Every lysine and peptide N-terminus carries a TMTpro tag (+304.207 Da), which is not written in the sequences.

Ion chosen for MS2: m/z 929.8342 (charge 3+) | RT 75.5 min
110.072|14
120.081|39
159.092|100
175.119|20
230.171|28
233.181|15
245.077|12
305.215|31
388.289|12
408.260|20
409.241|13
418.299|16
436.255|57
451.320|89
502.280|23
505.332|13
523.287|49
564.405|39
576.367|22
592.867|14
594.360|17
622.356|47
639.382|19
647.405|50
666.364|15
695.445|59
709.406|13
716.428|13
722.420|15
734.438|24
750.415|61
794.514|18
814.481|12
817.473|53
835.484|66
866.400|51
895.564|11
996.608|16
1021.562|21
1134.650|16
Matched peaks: [(159.092, "W immonium"), (245.077, "internal-ED"), (305.215, "cleaved tag"), (418.299, "b1"), (451.320, "y1"), (505.332, "b2"), (564.405, "y2"), (576.367, "b3"), (647.405, "b4"), (695.445, "y3"), (716.428, "b5-H2O"), (734.438, "b5"), (794.514, "y4"), (817.473, "b6-H2O"), (835.484, "b6"), (895.564, "y5"), (996.608, "y6"), (1021.562, "b7"), (1134.650, "b8")]
Leading candidate: LSAASTWLEDEGVGATTVMLK (prob. 99%)
Precursor mass error: -7.7 ppm
Backbone bonds with an ion: 14 of 20
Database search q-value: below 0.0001
Observed mass: 2786.481 Da
Residues whose order the peaks leave open: E9-A15

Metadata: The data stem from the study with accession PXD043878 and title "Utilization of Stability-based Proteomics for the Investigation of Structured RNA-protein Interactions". In terms of species, the sample is from Homo sapiens. Sample conditions: strain: LNCaP; material: nuclear lysate. Proteolysis was carried out with trypsin. Spectra were recorded on Orbitrap Exploris 480 using HCD fragmentation.